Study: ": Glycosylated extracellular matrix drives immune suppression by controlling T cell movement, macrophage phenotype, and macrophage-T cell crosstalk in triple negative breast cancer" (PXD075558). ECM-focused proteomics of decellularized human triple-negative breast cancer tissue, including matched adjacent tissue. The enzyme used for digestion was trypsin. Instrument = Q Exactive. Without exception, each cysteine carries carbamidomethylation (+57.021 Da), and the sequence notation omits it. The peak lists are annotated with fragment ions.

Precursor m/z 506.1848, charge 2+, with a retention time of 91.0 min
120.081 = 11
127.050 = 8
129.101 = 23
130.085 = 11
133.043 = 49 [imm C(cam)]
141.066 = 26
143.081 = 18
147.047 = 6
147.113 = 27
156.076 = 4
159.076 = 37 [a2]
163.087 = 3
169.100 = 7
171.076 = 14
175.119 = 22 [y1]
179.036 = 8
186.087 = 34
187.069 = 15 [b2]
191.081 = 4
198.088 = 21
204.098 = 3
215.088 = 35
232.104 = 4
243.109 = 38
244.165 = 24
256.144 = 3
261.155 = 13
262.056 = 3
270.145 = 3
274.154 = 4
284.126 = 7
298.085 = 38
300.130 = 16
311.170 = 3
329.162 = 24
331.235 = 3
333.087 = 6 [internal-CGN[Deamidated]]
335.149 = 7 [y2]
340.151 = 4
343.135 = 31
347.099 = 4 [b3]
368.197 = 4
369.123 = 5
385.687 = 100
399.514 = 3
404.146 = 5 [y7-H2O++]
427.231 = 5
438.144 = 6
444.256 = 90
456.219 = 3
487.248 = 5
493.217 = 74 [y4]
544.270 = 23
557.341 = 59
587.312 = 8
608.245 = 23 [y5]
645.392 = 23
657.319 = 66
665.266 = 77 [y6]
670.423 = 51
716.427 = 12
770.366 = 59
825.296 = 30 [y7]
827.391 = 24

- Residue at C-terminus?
  Arginine [R].

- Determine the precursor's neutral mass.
  First m/z − 1.00728, then × 2: 1010.355 Da.

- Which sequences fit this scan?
  DACGN[Deamidated]GTCR [secure, 99%]

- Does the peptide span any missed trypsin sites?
  No missed sites.

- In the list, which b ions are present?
  b2 and b3.

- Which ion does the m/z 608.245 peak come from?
  The peak at m/z 608.245 comes from y5, that is, the last 5 residues (NGTCR), charge 1+.

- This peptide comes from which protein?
  Fibrillin-1 (FBN1, P35555), residues 1898 to 1906.